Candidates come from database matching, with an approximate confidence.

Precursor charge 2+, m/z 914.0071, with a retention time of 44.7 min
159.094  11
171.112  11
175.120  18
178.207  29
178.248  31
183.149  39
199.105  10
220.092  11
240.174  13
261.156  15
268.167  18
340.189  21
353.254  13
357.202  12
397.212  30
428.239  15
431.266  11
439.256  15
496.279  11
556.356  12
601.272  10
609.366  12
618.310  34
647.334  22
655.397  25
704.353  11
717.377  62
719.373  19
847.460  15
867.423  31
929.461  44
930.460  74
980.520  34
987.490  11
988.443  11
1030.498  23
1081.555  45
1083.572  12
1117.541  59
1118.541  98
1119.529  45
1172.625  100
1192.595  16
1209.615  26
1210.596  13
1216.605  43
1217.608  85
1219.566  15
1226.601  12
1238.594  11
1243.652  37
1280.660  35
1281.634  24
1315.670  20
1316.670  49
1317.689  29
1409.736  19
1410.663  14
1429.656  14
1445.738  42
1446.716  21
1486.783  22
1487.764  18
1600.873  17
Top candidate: no peptide assigned
Observed mass: 1826.000 Da

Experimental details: The sample was sourced from Pyropia haitanensis. Recorded for this sample: material: thalli; treatment: desiccation to 5% relative water content. Proteins were cut into peptides with trypsin. Note that the data were acquired on Orbitrap Fusion Lumos with HCD fragmentation.